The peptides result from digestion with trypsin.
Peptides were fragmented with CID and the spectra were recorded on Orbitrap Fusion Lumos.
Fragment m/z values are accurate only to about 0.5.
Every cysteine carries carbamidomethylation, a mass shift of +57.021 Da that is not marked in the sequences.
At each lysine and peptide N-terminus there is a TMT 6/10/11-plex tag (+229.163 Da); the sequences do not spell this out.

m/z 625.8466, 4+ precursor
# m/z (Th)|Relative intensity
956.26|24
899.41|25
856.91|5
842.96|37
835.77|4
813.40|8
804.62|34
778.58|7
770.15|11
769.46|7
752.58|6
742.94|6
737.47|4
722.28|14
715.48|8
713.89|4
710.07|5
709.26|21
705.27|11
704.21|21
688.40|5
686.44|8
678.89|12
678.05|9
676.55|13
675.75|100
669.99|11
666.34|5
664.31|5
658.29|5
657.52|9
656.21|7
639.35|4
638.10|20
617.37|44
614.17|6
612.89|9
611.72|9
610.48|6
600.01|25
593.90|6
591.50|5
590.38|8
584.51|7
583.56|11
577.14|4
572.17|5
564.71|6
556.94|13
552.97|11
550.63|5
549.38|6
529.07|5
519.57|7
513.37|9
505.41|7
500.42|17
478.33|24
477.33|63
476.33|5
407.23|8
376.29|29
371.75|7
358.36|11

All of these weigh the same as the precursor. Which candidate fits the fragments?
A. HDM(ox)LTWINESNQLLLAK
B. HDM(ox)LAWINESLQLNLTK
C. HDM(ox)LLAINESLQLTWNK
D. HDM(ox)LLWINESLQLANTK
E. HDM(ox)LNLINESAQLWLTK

B, which is HDM(ox)LAWINESLQLNLTK. Matched ions (b and y): 4 for A, 16 for B, 4 for C, 5 for D and 7 for E.

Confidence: secure
Identified fragments:
- 376.29: y1
- 477.33: y2
- 590.38: y3
- 638.10: y9^2
- 813.40: b5
- 407.23: b5^2
- 500.42: b6^2
- 556.94: b7^2
- 722.28: b10^2
- 778.58: b11^2
- 899.41: b13^2
- 956.26: b14^2
- 358.36: y1-18
- 478.33: y2 13C